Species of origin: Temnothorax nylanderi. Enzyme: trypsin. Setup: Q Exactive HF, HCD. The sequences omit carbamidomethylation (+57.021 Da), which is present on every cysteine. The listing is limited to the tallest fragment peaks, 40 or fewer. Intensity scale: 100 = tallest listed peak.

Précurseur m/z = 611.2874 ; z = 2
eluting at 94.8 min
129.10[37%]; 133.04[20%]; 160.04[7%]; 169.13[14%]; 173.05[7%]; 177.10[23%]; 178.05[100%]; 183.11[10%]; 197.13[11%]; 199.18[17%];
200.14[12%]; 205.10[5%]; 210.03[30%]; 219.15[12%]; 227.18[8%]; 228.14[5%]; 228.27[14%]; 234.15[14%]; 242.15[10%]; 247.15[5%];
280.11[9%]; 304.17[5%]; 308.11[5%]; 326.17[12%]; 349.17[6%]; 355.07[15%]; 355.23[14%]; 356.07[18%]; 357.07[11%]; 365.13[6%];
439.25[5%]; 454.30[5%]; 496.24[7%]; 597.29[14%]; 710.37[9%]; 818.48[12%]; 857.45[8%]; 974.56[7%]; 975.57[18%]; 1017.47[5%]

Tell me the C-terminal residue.
K, that is, lysine.

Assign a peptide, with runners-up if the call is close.
1. GFCFITFDSK (0.99)

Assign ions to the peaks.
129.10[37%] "y1-18"; 133.04[20%] "Imm-C(cam)"; 160.04[7%] "?"; 169.13[14%] "?"; 173.05[7%] "?"; 177.10[23%] "a2"; 178.05[100%] "?"; 183.11[10%] "?"; 197.13[11%] "?"; 199.18[17%] "?";
200.14[12%] "?"; 205.10[5%] "b2"; 210.03[30%] "?"; 219.15[12%] "?"; 227.18[8%] "?"; 228.14[5%] "?"; 228.27[14%] "?"; 234.15[14%] "y2"; 242.15[10%] "?"; 247.15[5%] "?";
280.11[9%] "?"; 304.17[5%] "?"; 308.11[5%] "?"; 326.17[12%] "?"; 349.17[6%] "y3"; 355.07[15%] "?"; 355.23[14%] "?"; 356.07[18%] "?"; 357.07[11%] "?"; 365.13[6%] "b3";
439.25[5%] "?"; 454.30[5%] "?"; 496.24[7%] "y4"; 597.29[14%] "y5"; 710.37[9%] "y6"; 818.48[12%] "?"; 857.45[8%] "y7"; 974.56[7%] "?"; 975.57[18%] "?"; 1017.47[5%] "y8"

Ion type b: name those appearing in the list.
b2 and b3.